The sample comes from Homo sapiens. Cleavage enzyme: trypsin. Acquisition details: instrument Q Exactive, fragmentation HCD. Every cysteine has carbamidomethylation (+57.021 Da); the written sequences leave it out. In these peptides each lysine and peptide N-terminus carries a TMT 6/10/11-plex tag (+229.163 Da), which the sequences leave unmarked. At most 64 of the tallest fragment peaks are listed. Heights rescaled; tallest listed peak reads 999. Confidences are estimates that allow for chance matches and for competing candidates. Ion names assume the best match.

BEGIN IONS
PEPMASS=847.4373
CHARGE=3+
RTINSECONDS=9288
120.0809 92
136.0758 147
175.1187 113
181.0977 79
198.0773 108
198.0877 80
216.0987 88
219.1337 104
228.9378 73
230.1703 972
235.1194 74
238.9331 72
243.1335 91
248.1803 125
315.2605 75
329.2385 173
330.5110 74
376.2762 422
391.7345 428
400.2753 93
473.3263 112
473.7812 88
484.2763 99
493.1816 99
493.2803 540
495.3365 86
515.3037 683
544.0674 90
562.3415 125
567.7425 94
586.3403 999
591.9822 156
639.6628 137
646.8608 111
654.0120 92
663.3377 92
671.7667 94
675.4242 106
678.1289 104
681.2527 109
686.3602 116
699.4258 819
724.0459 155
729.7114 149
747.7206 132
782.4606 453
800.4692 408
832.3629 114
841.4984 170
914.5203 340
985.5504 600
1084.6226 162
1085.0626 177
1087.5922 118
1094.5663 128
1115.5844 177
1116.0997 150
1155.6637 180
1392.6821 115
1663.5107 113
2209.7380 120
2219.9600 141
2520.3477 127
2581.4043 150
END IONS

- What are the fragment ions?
  219.13 -> y2; 230.17 -> tag ion; 329.24 -> b1; 400.28 -> b2; 515.30 -> b3; 586.34 -> b4; 646.86 -> b11++; 699.43 -> b5; 782.46 -> b6-H2O; 800.47 -> b6; 914.52 -> b7; 985.55 -> b8; 1084.62 -> b9; 1155.66 -> b10; 1392.68 -> y14-CH4SO

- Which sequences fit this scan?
  VADALTNAVAHVDDM(+15.99)PNALSALS (confidence 0.90); VADALTNAVAHVDDMP(+15.99)NALSALS (confidence 0.10)
These differ only in where the modification sits.

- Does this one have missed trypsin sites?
  No missed cleavages.

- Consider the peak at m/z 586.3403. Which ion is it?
  m/z: 586.3403 | Ion: b4 | Description: the first 4 residues (VADA), charge 1+

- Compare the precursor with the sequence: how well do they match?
  Compared with the calculated m/z (847.4336), the error amounts to +4.3 ppm.

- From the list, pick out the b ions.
  b1, b2, b3, b4, b5, b6, b7, b8, b9, b10 and b11.